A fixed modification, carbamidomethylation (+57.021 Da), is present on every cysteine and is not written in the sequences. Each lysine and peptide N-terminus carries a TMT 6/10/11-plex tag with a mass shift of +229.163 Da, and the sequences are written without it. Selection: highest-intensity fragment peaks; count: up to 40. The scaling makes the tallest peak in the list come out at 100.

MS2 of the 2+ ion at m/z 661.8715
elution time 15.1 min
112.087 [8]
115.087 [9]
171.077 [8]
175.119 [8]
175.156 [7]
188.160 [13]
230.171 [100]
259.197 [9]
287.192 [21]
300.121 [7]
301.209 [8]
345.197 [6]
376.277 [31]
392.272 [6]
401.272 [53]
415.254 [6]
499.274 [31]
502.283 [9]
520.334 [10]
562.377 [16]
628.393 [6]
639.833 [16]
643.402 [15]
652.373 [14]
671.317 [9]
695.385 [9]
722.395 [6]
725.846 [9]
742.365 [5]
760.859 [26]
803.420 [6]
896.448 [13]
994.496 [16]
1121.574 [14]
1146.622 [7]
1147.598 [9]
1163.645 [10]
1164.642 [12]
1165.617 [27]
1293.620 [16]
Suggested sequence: NASVSDSGK, 0.90
Precursor error: +3.1 ppm; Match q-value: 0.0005; Protein match: Titin (TTN, Q8WZ42); Protein's organism: Homo sapiens; Measured neutral mass: 1321.728 Da; Order not shown by the fragments: N1-A2, S5-D6, S7-G8
Interpreted peaks: {"230.17": "tag ion", "376.28": "y1", "520.33": "y3", "502.28": "b3", "722.40": "y5", "803.42": "b6", "415.25": "b2"}

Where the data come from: Organism(s): Homo sapiens. Sample conditions: run type: fraction series; material: synovial tissue; mixed groups: rheumatoid arthritis pools and osteoarthritis pools; extract: high pH reversed-phase peptide fraction. The sample was digested using trypsin. For these measurements the instrument was Q Exactive and fragmentation was done by HCD.